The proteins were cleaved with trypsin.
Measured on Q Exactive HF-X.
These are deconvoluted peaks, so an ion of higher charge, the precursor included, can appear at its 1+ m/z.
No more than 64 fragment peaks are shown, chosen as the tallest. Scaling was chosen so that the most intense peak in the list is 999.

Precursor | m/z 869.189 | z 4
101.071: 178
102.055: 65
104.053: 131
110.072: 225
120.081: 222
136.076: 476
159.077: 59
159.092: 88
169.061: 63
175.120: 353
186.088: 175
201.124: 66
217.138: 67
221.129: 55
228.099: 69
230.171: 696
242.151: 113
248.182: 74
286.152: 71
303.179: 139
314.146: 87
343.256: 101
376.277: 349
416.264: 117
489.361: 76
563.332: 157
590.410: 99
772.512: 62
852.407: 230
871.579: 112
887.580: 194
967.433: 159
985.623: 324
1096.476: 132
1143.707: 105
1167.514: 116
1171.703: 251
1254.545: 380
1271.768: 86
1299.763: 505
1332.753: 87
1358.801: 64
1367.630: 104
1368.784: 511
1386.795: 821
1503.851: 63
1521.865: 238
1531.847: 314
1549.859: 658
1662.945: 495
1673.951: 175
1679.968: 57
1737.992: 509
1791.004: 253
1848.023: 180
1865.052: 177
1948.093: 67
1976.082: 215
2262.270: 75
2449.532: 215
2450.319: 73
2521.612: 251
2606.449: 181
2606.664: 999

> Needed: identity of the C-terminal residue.
That is arginine (R).

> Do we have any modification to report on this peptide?
Yes, specifically a TMT 6/10/11-plex tag on the N-terminus, a TMT 6/10/11-plex tag on K3 and carbamidomethylation on C20.

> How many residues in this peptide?
25 residues.

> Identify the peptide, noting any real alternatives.
(tmt)-ANK(tmt)VNWQSYLQGQMISAEDC(cam)EFIQR
Est. probability: 99%
Runners-up: none

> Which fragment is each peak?
ion	m/z
b8	1386.795
whole tag	230.171
b9	1549.859
b8-H2O	1368.784
b7	1299.763
b10	1662.945
Y immonium	136.076
y10	1254.545
y1	175.120
b5	985.623
b9-H2O	1531.847
b11	1791.004
b6	1171.703
a9	1521.865
y6	852.407
F immonium	120.081
b13	1976.082
b12	1848.023
Q immonium	101.071
QG internal	186.088
y7	967.433
y4	563.332
y2	303.179
y8	1096.476
M immonium	104.053
y3	416.264
y9	1167.514
LQ internal	242.151
b4	871.579
a6	1143.707
y11	1367.630
W immonium	159.092
QGQ internal	314.146
a7	1271.768
y2-NH3	286.152
a13	1948.093
IS internal	201.124
E immonium	102.055
a8	1358.801
b3	772.512
SA internal	159.077

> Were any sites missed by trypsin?
Yes: after K3 (1 in all).

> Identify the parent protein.
V-type proton ATPase subunit H (ATP6V1H, Q9UI12), residues 28 to 52.

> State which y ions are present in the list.
y1, y2, y3, y4, y6, y7, y8, y9, y10 and y11.

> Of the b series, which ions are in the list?
b3, b4, b5, b6, b7, b8, b9, b10, b11, b12 and b13.